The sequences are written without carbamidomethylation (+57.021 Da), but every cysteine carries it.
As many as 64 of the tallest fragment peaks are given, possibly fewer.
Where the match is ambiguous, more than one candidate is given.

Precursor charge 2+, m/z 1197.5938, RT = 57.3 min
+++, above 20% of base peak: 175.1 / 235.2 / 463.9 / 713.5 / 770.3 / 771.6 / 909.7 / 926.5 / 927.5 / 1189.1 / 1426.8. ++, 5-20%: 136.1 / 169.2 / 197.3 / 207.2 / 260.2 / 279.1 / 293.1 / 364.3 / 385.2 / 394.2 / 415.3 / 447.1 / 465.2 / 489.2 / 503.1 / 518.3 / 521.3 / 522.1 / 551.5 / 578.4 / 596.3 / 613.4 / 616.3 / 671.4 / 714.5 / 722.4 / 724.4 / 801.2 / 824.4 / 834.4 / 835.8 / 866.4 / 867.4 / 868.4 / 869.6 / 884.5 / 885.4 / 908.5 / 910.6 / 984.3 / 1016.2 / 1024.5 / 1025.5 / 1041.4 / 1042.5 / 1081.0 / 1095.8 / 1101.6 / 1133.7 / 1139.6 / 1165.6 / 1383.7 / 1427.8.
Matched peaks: y1 at 175.1 | y6 at 616.3 | y7 at 713.5 | y8 at 869.6 | y9 at 926.5 | y14++ at 722.4 | y21++ at 1016.2 | b2 at 235.2 | b3 at 364.3 | b4 at 465.2 | b5 at 596.3 | b7 at 724.4 | b21++ at 1025.5 | y9-H2O at 908.5 | y14-NH3 at 1426.8 | b4-H2O at 447.1 | b9-H2O at 834.4 | a2 at 207.2 | a9 at 824.4 | Y immonium at 136.1 | y7 iso1 at 714.5 | y9 iso1 at 927.5 | y14-NH3 iso1 at 1427.8
Leading candidate: AYETMAGAGVPFSAN[+0.9840]GRPLASGIR - 99%
Theoretical neutral mass: 2393.1798 Da; Intensity explained: 42%; Bond coverage: 12 of 23; Protein match: Metastasis-associated protein MTA2 (MTA2, O94776); Protein positions: 561-584; Observed mass: 2393.173 Da; Stretches of unproven order: A1-Y2, A6-G7, A8-V10, P11-N15, L19-S21, G22-I23

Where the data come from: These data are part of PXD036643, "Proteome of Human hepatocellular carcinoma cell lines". The sample derives from Homo sapiens. Cleavage enzyme: trypsin. Tandem mass spectra were obtained on Q Exactive HF by means of HCD fragmentation. Low-resolution MS/MS; allow 0.5 m/z on fragment masses.